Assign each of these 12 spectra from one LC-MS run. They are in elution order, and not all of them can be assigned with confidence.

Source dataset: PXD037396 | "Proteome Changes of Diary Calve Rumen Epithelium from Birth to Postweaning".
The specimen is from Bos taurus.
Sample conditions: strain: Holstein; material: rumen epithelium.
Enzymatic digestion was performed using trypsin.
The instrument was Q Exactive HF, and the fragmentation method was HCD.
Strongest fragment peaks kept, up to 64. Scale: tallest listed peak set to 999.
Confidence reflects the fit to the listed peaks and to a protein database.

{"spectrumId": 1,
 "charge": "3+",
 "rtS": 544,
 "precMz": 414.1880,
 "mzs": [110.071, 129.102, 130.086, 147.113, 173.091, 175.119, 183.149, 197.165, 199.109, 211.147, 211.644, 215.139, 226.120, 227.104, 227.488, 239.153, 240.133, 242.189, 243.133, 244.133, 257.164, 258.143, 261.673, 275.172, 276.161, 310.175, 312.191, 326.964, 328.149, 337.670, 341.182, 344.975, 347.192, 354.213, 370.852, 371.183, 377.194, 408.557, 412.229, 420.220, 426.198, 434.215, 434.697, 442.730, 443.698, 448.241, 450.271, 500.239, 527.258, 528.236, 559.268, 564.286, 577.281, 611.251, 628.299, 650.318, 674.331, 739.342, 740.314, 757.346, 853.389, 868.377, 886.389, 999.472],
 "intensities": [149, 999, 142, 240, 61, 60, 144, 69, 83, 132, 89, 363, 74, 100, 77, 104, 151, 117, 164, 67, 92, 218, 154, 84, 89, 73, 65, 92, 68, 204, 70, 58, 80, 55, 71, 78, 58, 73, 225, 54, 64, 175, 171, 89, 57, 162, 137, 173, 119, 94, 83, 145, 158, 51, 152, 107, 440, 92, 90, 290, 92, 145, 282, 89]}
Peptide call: ELQEMSTEGSK selected as M+2
Conf.: 0.30
Precursor neutral mass: 1239.542 Da (M+2 peak)
Identified fragments: y1-H2O (129.102); a2 (215.139); y1 (147.113); b4 (500.239); y8++ (434.697); b2 (243.133); y8 (868.377); y1-NH3 (130.086); y7 (739.342); y4 (420.220)

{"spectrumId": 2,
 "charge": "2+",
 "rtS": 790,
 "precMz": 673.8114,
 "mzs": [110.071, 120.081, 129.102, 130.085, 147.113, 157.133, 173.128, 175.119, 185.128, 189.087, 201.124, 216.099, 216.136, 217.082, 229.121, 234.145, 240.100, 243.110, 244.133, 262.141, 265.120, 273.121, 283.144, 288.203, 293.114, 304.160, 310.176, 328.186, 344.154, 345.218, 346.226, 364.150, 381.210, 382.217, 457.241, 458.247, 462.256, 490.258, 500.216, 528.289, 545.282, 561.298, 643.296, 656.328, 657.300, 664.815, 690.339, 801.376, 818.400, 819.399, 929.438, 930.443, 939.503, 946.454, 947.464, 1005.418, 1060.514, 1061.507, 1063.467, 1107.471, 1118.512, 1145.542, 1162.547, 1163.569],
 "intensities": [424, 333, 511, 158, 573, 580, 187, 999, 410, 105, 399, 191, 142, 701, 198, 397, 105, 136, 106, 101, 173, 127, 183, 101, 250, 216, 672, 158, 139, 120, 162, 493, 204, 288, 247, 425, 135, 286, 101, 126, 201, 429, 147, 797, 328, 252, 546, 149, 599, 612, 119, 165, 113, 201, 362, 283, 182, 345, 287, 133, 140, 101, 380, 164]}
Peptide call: unassigned
Precursor neutral mass: 1345.608 Da

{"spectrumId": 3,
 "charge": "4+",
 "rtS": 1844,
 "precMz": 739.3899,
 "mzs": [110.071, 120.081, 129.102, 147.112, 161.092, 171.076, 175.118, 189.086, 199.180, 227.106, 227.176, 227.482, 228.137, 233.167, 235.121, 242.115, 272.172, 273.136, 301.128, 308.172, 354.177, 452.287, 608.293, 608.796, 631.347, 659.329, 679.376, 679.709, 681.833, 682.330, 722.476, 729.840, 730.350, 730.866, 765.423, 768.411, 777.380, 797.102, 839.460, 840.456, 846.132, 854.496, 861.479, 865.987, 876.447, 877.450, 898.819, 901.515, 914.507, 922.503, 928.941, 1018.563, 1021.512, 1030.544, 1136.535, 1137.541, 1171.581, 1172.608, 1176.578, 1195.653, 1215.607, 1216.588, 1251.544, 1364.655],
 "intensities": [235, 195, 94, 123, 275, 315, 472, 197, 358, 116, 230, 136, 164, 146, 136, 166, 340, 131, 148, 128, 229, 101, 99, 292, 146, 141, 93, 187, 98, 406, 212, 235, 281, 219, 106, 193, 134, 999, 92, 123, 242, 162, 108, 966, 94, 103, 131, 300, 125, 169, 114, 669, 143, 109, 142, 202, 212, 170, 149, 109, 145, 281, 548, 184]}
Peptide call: TSAGTFPGAQPHAPASPSLPARPPPPPPPR selected as M+1
Conf.: 0.75
Lower-ranked matches: TSAGTFPGAQ[Deamidated]PHAPASPSLPARPPPPPPPR - 0.10
A deamidated peptide is hard to tell from a heavier isotope of the unmodified one.
Precursor neutral mass: 2953.530 Da (M+1 peak)
Identified fragments for the leading candidate: y24+++ (797.102); y17++ (865.987); y20++ (1018.563); y1 (175.118); y2 (272.172); b2-H2O (171.076); y18++ (901.515); a2 (161.092); y25+++ (846.132); immonium H (110.071); internal PGAQ (354.177); b2 (189.086); immonium F (120.081); y20+++ M+1 (679.709); y28+++ (922.503); b3-H2O (242.115); y8 (854.496); internal PH (235.121); y27+++ (898.819); y20+++ (679.376)

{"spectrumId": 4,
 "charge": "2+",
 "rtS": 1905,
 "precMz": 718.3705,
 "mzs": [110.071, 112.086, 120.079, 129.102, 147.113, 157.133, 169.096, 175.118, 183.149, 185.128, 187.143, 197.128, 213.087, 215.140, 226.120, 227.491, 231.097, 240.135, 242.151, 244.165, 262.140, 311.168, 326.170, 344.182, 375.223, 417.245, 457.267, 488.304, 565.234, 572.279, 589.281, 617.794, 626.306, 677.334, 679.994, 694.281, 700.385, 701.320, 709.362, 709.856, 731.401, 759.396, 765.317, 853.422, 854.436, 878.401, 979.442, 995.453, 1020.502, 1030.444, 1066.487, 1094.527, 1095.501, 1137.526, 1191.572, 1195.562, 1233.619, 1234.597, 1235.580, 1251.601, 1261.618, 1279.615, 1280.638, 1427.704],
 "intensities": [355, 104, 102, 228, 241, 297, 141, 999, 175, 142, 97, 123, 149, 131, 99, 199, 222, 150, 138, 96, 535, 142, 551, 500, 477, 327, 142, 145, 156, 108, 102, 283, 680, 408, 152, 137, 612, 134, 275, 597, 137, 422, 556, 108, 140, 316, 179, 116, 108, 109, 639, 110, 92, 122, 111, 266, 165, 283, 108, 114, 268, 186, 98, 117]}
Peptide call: no peptide assigned
Precursor neutral mass: 1434.726 Da

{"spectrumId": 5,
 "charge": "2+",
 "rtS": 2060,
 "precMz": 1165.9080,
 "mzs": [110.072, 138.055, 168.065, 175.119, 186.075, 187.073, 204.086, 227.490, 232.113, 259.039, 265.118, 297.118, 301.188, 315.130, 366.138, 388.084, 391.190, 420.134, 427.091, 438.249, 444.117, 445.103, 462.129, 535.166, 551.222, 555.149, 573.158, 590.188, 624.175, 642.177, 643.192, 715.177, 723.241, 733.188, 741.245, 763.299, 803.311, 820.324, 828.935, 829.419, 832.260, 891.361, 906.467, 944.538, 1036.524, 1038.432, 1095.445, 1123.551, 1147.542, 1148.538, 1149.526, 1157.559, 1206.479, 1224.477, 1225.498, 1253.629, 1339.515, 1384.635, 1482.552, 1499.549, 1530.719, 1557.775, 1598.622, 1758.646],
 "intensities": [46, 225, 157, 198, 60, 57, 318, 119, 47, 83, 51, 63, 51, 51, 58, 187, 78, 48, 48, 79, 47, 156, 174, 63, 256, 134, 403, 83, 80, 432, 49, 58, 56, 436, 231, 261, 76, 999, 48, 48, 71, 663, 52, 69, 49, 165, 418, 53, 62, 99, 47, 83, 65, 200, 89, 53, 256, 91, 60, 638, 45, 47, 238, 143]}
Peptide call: C[Pyro-carbamidomethyl]DEGQC[Carbamidomethyl]VC[Carbamidomethyl]DEGFAGPDC[Carbamidomethyl]SER
Conf.: 0.75
Precursor neutral mass: 2329.801 Da
Identified fragments: y7 (820.324); y8 (891.361); y13 (1499.549); b6 (733.188); y10 (1095.445); b5 (573.158); y6 (763.299); y4 (551.222); y12 (1339.515); y14 (1598.622); y11 (1224.477); y1 (175.119); b3 (388.084); internal C[Carbamidomethyl]DEG (462.129); y9 (1038.432); b4 (445.103); y15 (1758.646); b5-H2O (555.149); b2 (259.039); y3 (391.190); y7-NH3 (803.311); b7 (832.260); y11-H2O (1206.479); internal C[Carbamidomethyl]VC[Carbamidomethyl]D (535.166); internal EGQ-H2O (297.118); b6-H2O (715.177); internal EG (187.073); internal EGQ (315.130); b4-H2O (427.091); internal C[Carbamidomethyl]VC[Carbamidomethyl] (420.134)

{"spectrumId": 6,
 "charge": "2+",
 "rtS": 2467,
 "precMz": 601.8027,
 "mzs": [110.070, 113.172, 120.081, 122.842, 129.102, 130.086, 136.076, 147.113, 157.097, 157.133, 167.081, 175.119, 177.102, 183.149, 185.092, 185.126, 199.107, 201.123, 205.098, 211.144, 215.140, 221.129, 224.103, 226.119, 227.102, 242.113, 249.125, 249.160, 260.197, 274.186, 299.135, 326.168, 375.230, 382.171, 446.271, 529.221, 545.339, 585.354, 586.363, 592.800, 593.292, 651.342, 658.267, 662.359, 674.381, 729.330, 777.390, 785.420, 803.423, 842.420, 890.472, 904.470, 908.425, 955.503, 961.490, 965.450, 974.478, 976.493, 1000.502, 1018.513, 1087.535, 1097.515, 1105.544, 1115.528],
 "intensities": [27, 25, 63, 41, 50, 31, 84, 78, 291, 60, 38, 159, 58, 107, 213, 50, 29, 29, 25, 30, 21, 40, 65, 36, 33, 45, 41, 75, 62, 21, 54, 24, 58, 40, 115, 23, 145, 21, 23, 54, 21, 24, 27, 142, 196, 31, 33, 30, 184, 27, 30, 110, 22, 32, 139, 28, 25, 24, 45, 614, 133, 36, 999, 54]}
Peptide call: PSGGTEEVATVR
Conf.: 0.99
Modifications: none
Monoisotopic mass: 1201.5939 Da
Error: -2.5 ppm
Cleavages seen: 11 of 11
Precursor neutral mass: 1201.591 Da
Identified fragments: y11 (1105.544); y10 (1018.513); a2 (157.097); b2 (185.092); y6 (674.381); y7 (803.423); y1 (175.119); y5 (545.339); y9 (961.490); y11-H2O (1087.535); y4 (446.271); y8 (904.470); b3-H2O (224.103); y3 (375.230); b4 (299.135); p-H2O++ (592.800); y10-H2O (1000.502); b3 (242.113); b5-H2O (382.171); b2-H2O (167.081); y7-H2O (785.420); internal TV (201.123); b7 (658.267); b6 (529.221); y2 (274.186); p-NH3++ (593.292)

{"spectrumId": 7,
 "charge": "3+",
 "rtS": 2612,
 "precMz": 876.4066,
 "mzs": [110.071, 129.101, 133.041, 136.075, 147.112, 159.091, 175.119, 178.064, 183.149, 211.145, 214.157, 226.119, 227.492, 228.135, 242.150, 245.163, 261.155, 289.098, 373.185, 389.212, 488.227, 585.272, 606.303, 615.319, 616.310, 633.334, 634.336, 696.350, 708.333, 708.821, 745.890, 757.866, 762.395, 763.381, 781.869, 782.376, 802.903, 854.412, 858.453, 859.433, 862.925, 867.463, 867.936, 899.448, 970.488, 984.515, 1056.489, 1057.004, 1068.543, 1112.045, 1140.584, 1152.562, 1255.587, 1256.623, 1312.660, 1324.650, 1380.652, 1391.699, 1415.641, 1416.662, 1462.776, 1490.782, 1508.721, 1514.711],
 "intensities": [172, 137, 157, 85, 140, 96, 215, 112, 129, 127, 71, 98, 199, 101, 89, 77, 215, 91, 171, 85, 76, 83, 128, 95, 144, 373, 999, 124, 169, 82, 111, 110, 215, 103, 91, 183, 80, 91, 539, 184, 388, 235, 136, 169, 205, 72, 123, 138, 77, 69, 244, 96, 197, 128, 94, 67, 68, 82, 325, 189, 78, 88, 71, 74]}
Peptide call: GGIC[Carbamidomethyl]QGDGGTPLVC[Carbamidomethyl]N[Deamidated]GLAHGVASWSR
Conf.: 0.90
Modifications: carbamidomethylation on C4, carbamidomethylation on C14 and deamidation on N15
Monoisotopic mass: 2626.2017 Da
Error: -1.4 ppm
Cleavages seen: 11 of 25
Precursor neutral mass: 2626.198 Da
Identified fragments: y16++ (862.925); y13 (1415.641); y11 (1140.584); y7 (762.395); y1 (175.119); y9 (970.488); immonium H (110.071); y7-NH3++ (373.185); y13++ (708.333); y8 (899.448); immonium C(cam) (133.041); y5 (606.303); y21++ (1056.489); y14++ (757.866); b3 (228.135); immonium W (159.091); y16-NH3++ (854.412); internal GLA (242.150); internal PLVC[Carbamidomethyl]N[Deamidated] (585.272); y14 (1514.711)

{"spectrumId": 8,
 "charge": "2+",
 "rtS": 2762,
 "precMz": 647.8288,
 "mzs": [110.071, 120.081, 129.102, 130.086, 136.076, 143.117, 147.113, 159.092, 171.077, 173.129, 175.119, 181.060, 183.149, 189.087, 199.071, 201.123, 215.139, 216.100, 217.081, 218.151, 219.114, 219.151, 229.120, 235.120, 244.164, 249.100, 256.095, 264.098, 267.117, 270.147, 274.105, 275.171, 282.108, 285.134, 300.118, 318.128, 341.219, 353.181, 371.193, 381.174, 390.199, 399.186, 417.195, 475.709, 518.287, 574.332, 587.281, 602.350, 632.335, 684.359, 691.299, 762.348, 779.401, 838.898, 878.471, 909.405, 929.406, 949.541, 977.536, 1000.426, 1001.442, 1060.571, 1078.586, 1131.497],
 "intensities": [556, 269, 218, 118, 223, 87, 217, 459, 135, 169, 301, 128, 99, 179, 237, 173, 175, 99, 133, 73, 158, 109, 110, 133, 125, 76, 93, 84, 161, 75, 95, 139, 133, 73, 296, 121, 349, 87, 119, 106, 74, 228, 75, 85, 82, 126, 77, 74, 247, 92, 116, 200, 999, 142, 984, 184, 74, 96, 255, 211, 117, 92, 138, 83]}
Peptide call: ESTVVFNTLER
Conf.: 0.90
Modifications: none
Monoisotopic mass: 1293.6565 Da
Error: -10.4 ppm
Cleavages seen: 7 of 10
Precursor neutral mass: 1293.643 Da
Identified fragments: y6 (779.401); y7 (878.471); y1 (175.119); b3-H2O (300.118); immonium F (120.081); y8 (977.536); y5 (632.335); b2-H2O (199.071); b4-H2O (399.186); a2 (189.087); internal TL (215.139); internal TV (201.123); internal TV-CO (173.129); y9 (1078.586); b2 (217.081); b3 (318.128); y9-H2O (1060.571); y4 (518.287); b4 (417.195); y6++ (390.199)

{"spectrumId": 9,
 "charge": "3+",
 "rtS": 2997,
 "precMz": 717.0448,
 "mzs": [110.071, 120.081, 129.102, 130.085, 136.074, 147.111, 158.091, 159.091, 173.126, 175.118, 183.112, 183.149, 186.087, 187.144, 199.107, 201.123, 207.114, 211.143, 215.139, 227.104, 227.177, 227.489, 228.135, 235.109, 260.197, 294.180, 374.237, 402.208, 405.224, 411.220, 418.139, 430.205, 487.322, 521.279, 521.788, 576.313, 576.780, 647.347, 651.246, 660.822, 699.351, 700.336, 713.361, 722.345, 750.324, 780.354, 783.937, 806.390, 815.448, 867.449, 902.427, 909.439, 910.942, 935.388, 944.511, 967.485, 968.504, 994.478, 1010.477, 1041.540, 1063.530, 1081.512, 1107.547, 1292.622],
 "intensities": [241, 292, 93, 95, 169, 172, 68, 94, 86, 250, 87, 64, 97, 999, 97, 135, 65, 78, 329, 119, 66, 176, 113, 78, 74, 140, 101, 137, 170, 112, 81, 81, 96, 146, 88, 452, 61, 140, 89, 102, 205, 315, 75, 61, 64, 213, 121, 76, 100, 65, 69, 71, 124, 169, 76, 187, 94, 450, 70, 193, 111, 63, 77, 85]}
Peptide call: KTLAPWKESYDNLDNILK selected as M+1
Conf.: 0.55
Lower-ranked matches: KTLAPWKESYDN[Deamidated]LDNILK - 0.10; PAKASQGSRTGPEAFSGM[Oxidation]ILK - 0.05
Precursor neutral mass: 2148.113 Da (M+1 peak)
Identified fragments for the leading candidate: y3++ (187.144); y1 (147.111); immonium Y (136.074); y4 (487.322); y1-NH3 (130.085); immonium W (159.091); y1-H2O (129.102); y9 (1107.547); y8 (944.511); y2 (260.197)

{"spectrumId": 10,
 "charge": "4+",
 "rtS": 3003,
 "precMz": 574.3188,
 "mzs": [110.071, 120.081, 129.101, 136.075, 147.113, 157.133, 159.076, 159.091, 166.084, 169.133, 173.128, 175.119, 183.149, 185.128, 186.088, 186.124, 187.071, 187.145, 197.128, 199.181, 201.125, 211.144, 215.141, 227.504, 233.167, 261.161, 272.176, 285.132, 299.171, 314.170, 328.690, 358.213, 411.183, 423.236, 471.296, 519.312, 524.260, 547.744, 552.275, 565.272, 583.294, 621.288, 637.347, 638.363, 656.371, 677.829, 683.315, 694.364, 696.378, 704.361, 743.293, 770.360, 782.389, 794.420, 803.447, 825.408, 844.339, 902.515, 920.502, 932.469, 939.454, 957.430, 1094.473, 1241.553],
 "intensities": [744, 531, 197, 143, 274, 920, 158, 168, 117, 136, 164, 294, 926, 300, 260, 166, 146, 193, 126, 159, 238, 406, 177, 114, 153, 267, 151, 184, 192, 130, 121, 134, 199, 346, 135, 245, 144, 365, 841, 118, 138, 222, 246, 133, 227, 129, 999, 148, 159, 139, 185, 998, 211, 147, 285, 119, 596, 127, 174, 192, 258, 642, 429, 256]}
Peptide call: PLFLVHPIEGSTTVFHSLATK
Conf.: 0.90
Modifications: none
Monoisotopic mass: 2293.2471 Da
Error: -0.4 ppm
Cleavages seen: 9 of 20
Precursor neutral mass: 2293.246 Da
Identified fragments: a2 (183.149); immonium H (110.071); immonium F (120.081); b2 (211.144); y7 (803.447); y1 (147.113); b12-H2O++ (637.347); y5 (519.312); y6 (656.371); y1-H2O (129.101); y15++ (794.420); b4 (471.296); b3 (358.213); y6-H2O (638.363); y8 (902.515); y6++ (328.690)

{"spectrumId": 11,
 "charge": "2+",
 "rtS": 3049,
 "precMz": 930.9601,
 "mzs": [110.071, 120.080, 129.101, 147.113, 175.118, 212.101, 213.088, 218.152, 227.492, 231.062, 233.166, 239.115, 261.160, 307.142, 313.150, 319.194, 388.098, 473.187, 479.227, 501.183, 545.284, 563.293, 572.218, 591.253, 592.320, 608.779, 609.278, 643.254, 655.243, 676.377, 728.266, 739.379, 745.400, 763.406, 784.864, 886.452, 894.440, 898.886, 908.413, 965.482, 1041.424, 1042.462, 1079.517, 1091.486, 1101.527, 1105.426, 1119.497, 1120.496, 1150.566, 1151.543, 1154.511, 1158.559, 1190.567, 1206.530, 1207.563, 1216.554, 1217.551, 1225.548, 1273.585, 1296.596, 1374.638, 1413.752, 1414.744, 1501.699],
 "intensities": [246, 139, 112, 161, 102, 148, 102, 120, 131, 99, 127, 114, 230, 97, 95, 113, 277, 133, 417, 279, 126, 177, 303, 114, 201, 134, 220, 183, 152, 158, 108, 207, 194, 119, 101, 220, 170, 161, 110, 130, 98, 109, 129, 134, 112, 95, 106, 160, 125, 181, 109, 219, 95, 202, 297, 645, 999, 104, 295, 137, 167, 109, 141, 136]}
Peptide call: none found
Precursor neutral mass: 1859.906 Da

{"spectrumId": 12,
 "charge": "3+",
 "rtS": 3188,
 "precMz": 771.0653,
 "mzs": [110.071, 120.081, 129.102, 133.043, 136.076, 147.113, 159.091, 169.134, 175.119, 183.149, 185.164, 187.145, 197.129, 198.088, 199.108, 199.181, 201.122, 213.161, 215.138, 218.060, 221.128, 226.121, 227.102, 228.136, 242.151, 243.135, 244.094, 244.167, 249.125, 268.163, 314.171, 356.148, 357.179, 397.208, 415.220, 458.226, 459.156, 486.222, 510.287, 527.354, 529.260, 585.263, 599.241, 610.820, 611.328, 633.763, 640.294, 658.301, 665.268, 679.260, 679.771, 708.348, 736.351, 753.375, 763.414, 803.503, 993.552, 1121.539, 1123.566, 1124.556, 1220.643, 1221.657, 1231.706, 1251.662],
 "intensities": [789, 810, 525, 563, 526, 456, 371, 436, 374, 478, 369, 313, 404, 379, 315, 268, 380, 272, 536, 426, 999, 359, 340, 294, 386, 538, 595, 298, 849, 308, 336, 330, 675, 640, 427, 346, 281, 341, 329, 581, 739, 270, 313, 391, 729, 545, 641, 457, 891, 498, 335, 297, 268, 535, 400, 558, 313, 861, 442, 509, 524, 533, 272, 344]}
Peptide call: GC[Carbamidomethyl]ASTGVIM[Oxidation]SVNNSLYLGPILK selected as M+1
Conf.: 0.65
Precursor neutral mass: 2310.174 Da (M+1 peak)
Identified fragments: y5 (527.354); immonium C(cam) (133.043); y7 (803.503); immonium Y (136.076); y1-H2O (129.102); y1 (147.113); b2 (218.060); y3++ (187.145); y11 (1231.706)